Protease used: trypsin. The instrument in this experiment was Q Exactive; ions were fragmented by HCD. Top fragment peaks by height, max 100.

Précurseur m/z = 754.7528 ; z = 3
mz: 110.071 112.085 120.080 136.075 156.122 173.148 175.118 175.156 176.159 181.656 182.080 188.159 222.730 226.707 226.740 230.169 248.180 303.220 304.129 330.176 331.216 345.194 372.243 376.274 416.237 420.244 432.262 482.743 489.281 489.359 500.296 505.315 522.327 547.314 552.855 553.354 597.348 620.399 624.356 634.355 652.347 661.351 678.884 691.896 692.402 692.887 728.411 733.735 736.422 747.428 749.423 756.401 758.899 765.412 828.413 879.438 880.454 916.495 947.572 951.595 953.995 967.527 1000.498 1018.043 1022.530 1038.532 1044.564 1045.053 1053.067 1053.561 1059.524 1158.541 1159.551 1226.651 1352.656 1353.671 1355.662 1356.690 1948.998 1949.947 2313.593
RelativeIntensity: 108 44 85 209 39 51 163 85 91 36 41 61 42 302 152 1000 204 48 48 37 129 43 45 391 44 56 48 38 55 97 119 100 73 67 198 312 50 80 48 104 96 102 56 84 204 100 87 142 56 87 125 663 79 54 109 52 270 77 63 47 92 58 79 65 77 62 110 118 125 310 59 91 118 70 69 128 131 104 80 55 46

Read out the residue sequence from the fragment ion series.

The precursor's neutral mass is 2261.237 Da, given m/z 754.7528 and charge 3+.

The y ions, taken from the C-terminus, build up from water plus a proton (19.018):
y1 376.274: +357.256 = K(+229.16)
y2 505.315: +129.041 = E
y3 634.355: +129.040 = E
y4 747.428: +113.073 = L/I
Gap between the last y ion and the whole peptide (MH+): 1514.82 = residues not identified by this step

The b series is read from the N-terminus and starts from a proton (1.007):
b1 331.216: +330.209 = T with the terminal +229.16
b2 432.262: +101.046 = T
b3 489.281: +57.019 = G
b4 652.347: +163.066 = Y
b5 765.412: +113.065 = L/I
b6 880.454: +115.042 = D
b8 1158.541: +278.087 = possibly D + Y, or M + M(+15.99)

b 1158.541 plus y 747.428 differs from the neutral mass plus two protons by 357.28 = K(+229.16)

That gives (+229.16)-TTGYLD[278.087]K(+229.16)LEEK(+229.16); these steps do not settle the rest. L is written for L/I.

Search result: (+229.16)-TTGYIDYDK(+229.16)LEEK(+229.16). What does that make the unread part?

YD accounts for the 278.087 gap (calc. 278.090).
Its calculated mass is 2261.240 Da, and the precursor gives 2261.237.

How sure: almost certain
Fragment ions:
m/z 376.274: y1
m/z 505.315: y2
m/z 634.355: y3
m/z 747.428: y4
m/z 552.855: y5²⁺
m/z 691.896: y7²⁺
m/z 749.423: y8²⁺
m/z 331.216: b1
m/z 432.262: b2
m/z 489.281: b3
m/z 652.347: b4
m/z 765.412: b5
m/z 880.454: b6
m/z 1158.541: b8
m/z 303.220: a1
m/z 624.356: a4
m/z 136.075: Imm-Y
m/z 230.169: whole tag
m/z 1159.551: b8+i